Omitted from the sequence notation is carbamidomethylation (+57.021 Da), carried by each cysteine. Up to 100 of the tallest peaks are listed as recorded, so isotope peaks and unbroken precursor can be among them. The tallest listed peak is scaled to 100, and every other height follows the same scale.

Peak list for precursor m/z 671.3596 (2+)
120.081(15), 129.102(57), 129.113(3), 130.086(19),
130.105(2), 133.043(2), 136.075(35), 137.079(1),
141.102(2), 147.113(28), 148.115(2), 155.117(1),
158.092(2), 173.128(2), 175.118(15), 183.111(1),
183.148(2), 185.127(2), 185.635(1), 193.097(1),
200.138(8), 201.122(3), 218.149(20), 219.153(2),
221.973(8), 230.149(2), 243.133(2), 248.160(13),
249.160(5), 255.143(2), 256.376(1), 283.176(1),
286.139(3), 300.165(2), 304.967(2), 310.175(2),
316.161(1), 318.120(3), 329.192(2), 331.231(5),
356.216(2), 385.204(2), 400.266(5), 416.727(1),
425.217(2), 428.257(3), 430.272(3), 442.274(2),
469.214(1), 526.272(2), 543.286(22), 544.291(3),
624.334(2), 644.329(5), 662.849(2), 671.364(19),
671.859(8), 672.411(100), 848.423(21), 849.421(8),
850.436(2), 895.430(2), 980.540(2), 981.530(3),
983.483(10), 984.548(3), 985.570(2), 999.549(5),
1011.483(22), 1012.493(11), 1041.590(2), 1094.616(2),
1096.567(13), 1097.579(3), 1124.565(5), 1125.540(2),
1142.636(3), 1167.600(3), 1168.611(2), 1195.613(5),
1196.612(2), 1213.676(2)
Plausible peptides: {"RATVN(deam)TFGYIAK": "99%"}
Mods: deamidation on N5 | Elemental formula: C61H96N16O18 | Monoisotopic mass: 1340.7089 Da | Intensity explained: 56% | Protein: Splicing factor 3B subunit 1 (Sf3b1, Q99NB9) | Location: 1075-1086 | Neutral mass: 1340.705 Da | Order not shown by the fragments: R1-T3, F7-G8
Marked peaks:
- imm F, 120.08
- y1-H2O, 129.10
- a1, 129.11
- y1-NH3, 130.09
- y1-H2O iso1, 130.11
- imm Y, 136.08
- imm Y iso1, 137.08
- y1, 147.11
- y1 iso1, 148.12
- int(IA), 185.13
- y2-H2O, 200.14
- y2-NH3, 201.12
- y2, 218.15
- y2 iso1, 219.15
- b3, 329.19
- y3, 331.23
- a4, 400.27
- b4, 428.26
- b5, 543.29
- b5 iso1, 544.29
- b6, 644.33
- precursor-NH3^2+, 662.85
- b8, 848.42
- b8 iso1, 849.42
- b9, 1011.48
- b9 iso1, 1012.49
- y10-H2O, 1096.57
- y10-H2O iso1, 1097.58
- b10, 1124.57
- y11-H2O, 1167.60
- y11-H2O iso1, 1168.61
- b11, 1195.61
- b11 iso1, 1196.61

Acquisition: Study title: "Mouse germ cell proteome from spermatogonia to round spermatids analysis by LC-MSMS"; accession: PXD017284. Material from Mus musculus was analysed. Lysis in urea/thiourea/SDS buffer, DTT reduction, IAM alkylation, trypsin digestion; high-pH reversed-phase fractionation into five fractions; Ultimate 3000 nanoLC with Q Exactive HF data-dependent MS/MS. Experimental condition: material: male germ cells; fraction: fraction 4. Digestion of the proteins employed trypsin. Instrument and fragmentation method: Q Exactive HF, HCD.